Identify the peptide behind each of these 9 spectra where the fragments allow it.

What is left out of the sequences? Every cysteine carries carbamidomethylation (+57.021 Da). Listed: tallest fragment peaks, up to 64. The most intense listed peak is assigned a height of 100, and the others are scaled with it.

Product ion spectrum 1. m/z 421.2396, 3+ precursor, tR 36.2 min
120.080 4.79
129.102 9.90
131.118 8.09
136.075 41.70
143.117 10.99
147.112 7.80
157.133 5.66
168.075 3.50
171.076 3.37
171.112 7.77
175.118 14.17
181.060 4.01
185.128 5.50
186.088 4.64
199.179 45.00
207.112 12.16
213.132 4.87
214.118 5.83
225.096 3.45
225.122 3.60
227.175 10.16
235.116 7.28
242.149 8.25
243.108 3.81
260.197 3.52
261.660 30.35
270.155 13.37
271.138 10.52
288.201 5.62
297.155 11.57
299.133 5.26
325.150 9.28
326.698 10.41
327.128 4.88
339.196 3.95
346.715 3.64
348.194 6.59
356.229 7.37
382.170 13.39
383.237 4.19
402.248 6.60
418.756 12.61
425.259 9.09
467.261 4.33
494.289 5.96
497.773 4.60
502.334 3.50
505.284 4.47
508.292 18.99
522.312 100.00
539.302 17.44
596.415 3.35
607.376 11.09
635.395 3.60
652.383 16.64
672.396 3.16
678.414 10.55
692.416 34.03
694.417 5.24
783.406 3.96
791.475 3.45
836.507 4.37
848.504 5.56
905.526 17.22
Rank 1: QIDNRLAYLR [55%]
Measured neutral mass: 1260.697 Da
Fragment ions: [(175.118, "y1"), (288.201, "y2"), (522.312, "y4"), (261.660, "y4(2+)"), (635.395, "y5"), (791.475, "y6"), (905.526, "y7"), (242.149, "b2"), (505.284, "y4-NH3"), (225.122, "b2-NH3"), (136.075, "immonium Y")]

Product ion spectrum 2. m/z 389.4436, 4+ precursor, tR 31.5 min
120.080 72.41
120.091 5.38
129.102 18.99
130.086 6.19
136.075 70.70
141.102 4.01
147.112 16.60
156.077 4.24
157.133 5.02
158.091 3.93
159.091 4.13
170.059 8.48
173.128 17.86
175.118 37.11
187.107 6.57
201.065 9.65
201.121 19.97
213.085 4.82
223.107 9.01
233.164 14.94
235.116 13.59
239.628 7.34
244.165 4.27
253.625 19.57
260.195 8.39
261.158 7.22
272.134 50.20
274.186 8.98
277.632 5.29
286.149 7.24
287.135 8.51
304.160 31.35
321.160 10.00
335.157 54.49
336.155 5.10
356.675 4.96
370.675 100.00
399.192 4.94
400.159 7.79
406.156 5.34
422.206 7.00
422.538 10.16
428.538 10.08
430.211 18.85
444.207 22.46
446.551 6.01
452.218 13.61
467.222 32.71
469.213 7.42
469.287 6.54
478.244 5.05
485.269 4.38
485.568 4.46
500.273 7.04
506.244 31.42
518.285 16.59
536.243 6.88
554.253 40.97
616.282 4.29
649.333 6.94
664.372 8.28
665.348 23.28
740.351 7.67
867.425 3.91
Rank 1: no peptide assigned
Measured neutral mass: 1553.745 Da

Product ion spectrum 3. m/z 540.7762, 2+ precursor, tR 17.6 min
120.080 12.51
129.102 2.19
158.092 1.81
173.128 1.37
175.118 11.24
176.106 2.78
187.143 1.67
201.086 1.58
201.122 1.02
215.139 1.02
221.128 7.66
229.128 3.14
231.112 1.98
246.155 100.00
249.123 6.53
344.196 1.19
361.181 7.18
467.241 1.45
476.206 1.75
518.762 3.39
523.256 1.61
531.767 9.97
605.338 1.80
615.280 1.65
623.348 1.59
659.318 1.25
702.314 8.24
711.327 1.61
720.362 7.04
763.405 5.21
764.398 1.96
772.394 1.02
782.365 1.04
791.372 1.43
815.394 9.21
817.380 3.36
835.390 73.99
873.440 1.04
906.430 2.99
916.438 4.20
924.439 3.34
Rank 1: unknown
Measured neutral mass: 1079.538 Da

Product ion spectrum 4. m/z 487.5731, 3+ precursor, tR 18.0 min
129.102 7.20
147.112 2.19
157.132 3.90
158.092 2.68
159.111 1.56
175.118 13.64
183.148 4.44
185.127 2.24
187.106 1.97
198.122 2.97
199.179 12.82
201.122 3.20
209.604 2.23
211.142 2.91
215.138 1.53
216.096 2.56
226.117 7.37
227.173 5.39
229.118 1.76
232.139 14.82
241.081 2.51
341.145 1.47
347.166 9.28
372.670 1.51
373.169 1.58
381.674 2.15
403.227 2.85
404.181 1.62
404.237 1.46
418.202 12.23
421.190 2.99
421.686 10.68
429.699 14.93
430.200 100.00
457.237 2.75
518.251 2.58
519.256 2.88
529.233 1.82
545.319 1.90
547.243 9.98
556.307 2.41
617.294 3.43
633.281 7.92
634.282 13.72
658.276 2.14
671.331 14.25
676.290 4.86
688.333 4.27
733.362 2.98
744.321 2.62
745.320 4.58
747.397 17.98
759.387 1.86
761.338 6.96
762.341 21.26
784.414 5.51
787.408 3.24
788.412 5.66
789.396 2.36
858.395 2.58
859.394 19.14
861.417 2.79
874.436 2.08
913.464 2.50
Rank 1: not identified
Measured neutral mass: 1459.697 Da

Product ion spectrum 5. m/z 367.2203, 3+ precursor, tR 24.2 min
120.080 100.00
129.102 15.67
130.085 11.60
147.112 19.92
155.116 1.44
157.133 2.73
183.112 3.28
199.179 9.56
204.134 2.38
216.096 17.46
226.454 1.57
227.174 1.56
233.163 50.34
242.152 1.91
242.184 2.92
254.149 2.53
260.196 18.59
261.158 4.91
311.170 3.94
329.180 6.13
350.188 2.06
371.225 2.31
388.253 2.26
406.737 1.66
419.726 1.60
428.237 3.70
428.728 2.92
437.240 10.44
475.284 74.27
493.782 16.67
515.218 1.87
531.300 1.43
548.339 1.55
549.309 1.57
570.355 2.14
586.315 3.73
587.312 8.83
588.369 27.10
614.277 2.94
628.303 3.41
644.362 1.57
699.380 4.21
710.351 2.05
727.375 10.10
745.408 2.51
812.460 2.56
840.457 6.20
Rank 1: unidentified
Measured neutral mass: 1098.639 Da

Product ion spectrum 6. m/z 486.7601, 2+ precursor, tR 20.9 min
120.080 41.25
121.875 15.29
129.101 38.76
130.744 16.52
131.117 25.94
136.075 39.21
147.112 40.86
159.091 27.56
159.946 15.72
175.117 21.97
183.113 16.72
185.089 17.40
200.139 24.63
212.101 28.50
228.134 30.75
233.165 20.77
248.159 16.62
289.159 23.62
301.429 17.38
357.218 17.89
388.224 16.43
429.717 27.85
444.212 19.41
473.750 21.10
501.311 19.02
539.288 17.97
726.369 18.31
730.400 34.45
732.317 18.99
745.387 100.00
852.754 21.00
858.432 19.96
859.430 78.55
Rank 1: INDELVNR [95%]
Molecular formula: C40H69N13O15 | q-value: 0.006 | Measured neutral mass: 971.506 Da
Fragment ions: [(175.117, "y1"), (289.159, "y2"), (388.224, "y3"), (501.311, "y4"), (745.387, "y6"), (859.430, "y7"), (228.134, "b2"), (200.139, "a2")]

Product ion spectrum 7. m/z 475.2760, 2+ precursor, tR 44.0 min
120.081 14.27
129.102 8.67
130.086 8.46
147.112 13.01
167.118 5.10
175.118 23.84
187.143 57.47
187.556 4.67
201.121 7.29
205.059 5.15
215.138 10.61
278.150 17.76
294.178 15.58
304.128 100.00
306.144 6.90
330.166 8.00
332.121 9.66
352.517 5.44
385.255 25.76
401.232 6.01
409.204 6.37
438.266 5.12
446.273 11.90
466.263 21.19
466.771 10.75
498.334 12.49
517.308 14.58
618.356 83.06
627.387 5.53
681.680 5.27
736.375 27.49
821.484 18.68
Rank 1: unknown
Measured neutral mass: 948.537 Da

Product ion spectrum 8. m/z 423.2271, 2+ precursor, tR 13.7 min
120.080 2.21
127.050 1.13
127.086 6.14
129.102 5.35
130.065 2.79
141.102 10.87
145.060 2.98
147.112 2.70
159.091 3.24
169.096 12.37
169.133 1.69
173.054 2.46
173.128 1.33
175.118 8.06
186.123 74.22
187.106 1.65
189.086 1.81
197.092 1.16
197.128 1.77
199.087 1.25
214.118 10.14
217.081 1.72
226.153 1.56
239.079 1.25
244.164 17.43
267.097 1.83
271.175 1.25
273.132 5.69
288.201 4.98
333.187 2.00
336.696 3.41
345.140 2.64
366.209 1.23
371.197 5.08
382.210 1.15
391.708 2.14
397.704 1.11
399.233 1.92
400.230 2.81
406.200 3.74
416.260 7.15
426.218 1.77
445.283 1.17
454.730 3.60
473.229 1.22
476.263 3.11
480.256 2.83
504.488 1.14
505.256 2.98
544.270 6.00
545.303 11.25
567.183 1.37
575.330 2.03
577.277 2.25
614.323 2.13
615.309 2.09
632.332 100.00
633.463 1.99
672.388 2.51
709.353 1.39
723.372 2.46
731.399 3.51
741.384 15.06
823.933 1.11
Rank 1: NVSEQLR [95%]
Molecular formula: C34H60N12O13 | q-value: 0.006 | Measured neutral mass: 844.440 Da
Fragment ions: [(175.118, "y1"), (288.201, "y2"), (416.260, "y3"), (545.303, "y4"), (632.332, "y5"), (731.399, "y6"), (366.209, "y6(2+)"), (214.118, "b2"), (271.175, "y2-NH3"), (399.233, "y3-NH3"), (614.323, "y5-H2O"), (615.309, "y5-NH3"), (197.092, "b2-NH3"), (186.123, "a2"), (169.096, "int(VS-H2O)"), (187.106, "int(VS)"), (189.086, "int(SE-CO)"), (217.081, "int(SE)"), (345.140, "int(SEQ)")]

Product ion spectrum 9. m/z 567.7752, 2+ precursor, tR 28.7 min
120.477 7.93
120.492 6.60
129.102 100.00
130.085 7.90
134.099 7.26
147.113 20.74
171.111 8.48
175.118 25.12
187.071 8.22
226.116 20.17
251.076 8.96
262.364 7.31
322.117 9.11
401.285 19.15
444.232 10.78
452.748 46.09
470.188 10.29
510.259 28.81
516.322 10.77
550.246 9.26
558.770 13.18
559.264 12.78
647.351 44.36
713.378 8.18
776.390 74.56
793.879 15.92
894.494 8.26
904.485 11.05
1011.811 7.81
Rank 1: DDKEMDLIR [99%]
Molecular formula: C46H79N13O18S | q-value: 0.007 | Measured neutral mass: 1133.536 Da
Fragment ions: [(175.118, "y1"), (401.285, "y3"), (647.351, "y5"), (776.390, "y6"), (904.485, "y7"), (452.748, "y7(2+)"), (510.259, "y8(2+)"), (444.232, "y7-NH3(2+)"), (470.188, "b4-H2O"), (558.770, "precursor-H2O(2+)"), (559.264, "precursor-NH3(2+)")]

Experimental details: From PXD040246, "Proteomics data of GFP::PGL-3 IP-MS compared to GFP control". Sample species: Caenorhabditis elegans. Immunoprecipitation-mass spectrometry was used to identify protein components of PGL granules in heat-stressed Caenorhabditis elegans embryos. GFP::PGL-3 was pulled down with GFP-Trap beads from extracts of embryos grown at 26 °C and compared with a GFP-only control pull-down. Experimental condition: material: embryos; treatment: heat stress (26 °C); extract: GFP-Trap immunoprecipitation. Proteins were digested with trypsin. Fragmentation: HCD; instrument: Orbitrap Exploris 480.